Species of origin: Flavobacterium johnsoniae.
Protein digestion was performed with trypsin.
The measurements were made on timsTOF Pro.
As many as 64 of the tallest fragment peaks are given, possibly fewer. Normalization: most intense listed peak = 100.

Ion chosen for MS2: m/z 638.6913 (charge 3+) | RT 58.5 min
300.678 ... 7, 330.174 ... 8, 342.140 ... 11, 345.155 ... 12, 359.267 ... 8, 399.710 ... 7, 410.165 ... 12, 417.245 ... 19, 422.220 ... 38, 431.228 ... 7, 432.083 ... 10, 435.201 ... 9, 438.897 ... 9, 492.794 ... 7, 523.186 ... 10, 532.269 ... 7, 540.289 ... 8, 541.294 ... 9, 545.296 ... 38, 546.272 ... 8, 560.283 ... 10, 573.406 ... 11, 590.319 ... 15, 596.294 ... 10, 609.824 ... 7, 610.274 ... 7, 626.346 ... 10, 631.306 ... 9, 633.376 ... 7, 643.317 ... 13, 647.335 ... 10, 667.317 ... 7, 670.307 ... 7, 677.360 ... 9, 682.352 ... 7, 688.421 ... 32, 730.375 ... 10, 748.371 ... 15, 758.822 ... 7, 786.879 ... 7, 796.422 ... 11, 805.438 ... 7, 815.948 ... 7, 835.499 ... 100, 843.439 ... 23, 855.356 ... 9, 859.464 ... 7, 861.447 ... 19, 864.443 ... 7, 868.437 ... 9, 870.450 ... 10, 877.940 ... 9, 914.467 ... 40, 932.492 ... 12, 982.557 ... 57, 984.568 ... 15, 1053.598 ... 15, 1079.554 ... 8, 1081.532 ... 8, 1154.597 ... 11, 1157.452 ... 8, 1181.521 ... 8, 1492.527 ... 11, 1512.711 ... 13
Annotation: y3 +LVK (359.267); y5 +TI (573.406); y6 +D (688.421); y7 +F (835.499); y8 +F (982.557); y9 +A (1053.598); b4 (417.245); b8 (861.447); b9 +A (932.492); b10 +F (1079.554); y11-17^2 (626.346); b8-18 (843.439); b9-18 (914.467)
Leading candidate: LGVFQTNTAFFDTILVK
Match probability: 0.90
Lower-ranked matches: none found
Modified residues: none; Calculated monoisotopic mass: 1913.0299 Da; Bonds covered: 7 of 16; Protein: Glycine dehydrogenase (decarboxylating) (gcvP, A5FMT0); Measured neutral mass: 1913.052 Da